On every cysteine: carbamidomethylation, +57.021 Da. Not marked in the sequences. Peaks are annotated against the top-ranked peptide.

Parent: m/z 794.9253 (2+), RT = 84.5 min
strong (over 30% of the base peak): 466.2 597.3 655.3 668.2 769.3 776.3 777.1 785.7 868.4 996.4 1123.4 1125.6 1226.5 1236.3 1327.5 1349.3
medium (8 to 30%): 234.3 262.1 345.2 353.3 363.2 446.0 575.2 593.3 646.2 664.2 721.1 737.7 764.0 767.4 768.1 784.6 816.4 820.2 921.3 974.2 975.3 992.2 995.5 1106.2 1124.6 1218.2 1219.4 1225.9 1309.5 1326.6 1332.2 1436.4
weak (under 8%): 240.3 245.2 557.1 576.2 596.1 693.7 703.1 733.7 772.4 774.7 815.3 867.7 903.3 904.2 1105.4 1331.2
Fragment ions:
  353.3 y3
  466.2 y4
  597.3 y5
  668.2 y6
  769.3 y7
  868.4 y8
  996.4 y9
  1125.6 y10
  1226.5 y11
  1327.5 y12
  664.2 y12^2+
  737.7 y13^2+
  262.1 b2
  363.2 b3
  593.3 b5
  721.1 b6
  820.2 b7
  921.3 b8
  992.2 b9
  1123.4 b10
  1236.3 b11
  1349.3 b12
  1436.4 b13
  1309.5 y12-H2O
  446.0 b4-H2O
  575.2 b5-H2O
  703.1 b6-H2O
  903.3 b8-H2O
  974.2 b9-H2O
  975.3 b9-NH3
  1105.4 b10-H2O
  785.7 parent-H2O^2+
Ranked matches: {"NFTTEQVTAMLLSK(+6)": "99%"}
Monoisotopic mass: 1587.8274 Da
Mass error: +5.5 ppm
Organism: Mus musculus
Measured neutral mass: 1587.836 Da
Order not fixed by the main ion series: none

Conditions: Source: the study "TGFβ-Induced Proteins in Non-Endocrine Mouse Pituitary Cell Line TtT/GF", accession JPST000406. Sample source (organism): Mus musculus. The sample: strain: TtT/GF; material: cultured cells; silac mix: vehicle (light) and SB431542 TGFβ receptor I inhibitor (heavy); fraction: fraction 8. Digestion: trypsin. These spectra were measured on LTQ Orbitrap. Low-resolution MS/MS; allow 0.5 m/z on fragment masses.